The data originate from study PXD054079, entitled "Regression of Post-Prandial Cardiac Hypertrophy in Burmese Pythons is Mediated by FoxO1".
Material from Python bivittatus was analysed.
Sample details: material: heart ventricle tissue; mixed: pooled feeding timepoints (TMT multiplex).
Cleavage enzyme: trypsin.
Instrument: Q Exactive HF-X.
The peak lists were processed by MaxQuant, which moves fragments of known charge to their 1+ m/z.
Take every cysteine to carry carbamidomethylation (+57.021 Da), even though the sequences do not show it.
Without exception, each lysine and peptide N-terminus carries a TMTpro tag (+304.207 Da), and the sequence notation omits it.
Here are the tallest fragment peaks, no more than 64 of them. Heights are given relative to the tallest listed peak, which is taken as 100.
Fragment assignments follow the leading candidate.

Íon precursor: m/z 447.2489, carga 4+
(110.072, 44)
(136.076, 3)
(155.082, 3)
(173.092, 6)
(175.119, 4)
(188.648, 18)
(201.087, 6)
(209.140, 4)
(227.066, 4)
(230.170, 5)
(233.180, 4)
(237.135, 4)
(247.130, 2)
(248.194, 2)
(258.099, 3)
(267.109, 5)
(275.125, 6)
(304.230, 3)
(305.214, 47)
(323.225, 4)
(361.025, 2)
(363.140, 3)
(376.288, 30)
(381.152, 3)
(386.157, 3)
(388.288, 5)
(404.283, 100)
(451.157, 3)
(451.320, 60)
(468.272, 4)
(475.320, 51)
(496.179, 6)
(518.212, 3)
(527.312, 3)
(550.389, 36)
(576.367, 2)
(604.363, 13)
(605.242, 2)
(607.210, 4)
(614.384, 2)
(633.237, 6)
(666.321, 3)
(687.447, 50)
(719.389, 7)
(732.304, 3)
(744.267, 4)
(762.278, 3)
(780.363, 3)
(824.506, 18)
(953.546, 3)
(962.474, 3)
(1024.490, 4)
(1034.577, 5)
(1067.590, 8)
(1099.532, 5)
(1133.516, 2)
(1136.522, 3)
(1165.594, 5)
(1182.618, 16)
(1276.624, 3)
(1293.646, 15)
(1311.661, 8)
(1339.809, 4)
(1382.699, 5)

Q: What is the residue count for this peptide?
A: The peptide has 10 residues.

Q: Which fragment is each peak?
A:
110.07,imm H
173.09,int. AE-CO
201.09,int. AE
209.14,int. HV-CO
237.14,int. HV
247.13,int. HH-CO
267.11,int. EH
275.13,int. HH
305.21,intact tag
363.14,int. NEH-H2O
376.29,a1
381.15,int. NEH
404.28,b1
451.32,y1
468.27,y5-H2O++
475.32,b2
496.18,int. DNEH
518.21,int. NEHH
550.39,y2
576.37,a3
604.36,b3
687.45,y3
719.39,b4
824.51,y4
953.55,y5
962.47,b6
1067.59,y6
1099.53,b7
1165.59,y7-NH3
1182.62,y7
1293.65,y8-H2O
1311.66,y8
1382.70,y9

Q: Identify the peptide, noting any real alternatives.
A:
* VAEDNEHHVK (confidence 99%)

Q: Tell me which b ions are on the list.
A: b1, b2, b3, b4, b6 and b7.

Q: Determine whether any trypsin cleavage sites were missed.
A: It has none.

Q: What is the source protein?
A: Golgi apparatus protein 1 (GLG1, A0A9F5MWM7), residues 55 to 64.

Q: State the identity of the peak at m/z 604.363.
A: m/z 604.363 is identified as b3, representing the first 3 residues (VAE), charge 1+.